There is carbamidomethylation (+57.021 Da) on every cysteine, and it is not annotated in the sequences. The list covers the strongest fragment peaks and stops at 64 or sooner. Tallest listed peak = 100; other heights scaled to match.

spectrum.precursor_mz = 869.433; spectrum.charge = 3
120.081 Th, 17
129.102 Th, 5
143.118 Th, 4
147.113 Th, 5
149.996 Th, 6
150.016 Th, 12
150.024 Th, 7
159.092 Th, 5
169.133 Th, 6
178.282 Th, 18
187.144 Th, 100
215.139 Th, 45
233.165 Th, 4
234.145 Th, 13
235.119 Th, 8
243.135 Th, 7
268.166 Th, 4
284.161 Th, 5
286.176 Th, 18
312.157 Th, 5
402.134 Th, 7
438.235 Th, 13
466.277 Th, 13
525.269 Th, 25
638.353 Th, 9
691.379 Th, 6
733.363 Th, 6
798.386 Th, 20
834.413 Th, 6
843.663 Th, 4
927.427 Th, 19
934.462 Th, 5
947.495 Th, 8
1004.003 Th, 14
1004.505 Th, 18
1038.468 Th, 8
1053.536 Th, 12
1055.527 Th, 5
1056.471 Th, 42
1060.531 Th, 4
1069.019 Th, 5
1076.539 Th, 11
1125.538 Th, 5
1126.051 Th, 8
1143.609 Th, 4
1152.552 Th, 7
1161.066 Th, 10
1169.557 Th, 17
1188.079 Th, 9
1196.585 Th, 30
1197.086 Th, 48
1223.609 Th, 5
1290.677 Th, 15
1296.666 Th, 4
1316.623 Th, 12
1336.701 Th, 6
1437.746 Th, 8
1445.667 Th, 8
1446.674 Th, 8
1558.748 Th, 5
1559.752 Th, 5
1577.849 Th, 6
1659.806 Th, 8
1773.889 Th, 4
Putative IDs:
- TLAANEPHLTLEFLEECISGFSK (99%)
Share of listed intensity explained: 77% | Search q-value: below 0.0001 | From protein: Neurofibromin (NF1, P21359) | Organism: Homo sapiens | Precursor neutral mass: 2605.277 Da | Order taken from the database: T1-L2, N5-E6, P7-H8, G20-F21
Annotation: 187.14 -> a2, 1197.09 -> y21^2+ M+1, 215.14 -> b2, 1056.47 -> y9, 1196.59 -> y21^2+, 525.27 -> y5, 798.39 -> y7, 927.43 -> y8, 286.18 -> b3, 1004.51 -> y17^2+ M+1, 120.08 -> imm(F), 1169.56 -> y10, 1290.68 -> b12, 1004.00 -> y17^2+, 438.24 -> y4, 234.15 -> y2, 1316.62 -> y11, 1161.07 -> y20^2+, 638.35 -> y6, 1188.08 -> y21-NH3^2+, 1659.81 -> y14, 1446.67 -> y12 M+1, 1445.67 -> y12, 1038.47 -> y9-H2O, 1437.75 -> b13, 235.12 -> internal-PH, 947.50 -> b9, 243.14 -> internal-LE, 1152.55 -> y20-NH3^2+, 834.41 -> b8, 691.38 -> internal-PHLTLE, 129.10 -> y1-H2O, 147.11 -> y1, 1559.75 -> y13 M+1, 1125.54 -> y19^2+, 1558.75 -> y13, 1143.61 -> b11-H2O, 268.17 -> b3-H2O

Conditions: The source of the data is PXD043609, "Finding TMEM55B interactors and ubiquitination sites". Sample from Homo sapiens. Sample conditions: strain: U2OS; material: cells; genotype: overexpression of TMEM55B-GFP; extract: GFP immunoprecipitation, gel bands. The protease used was trypsin. Run on Orbitrap Fusion Lumos, fragmented with HCD.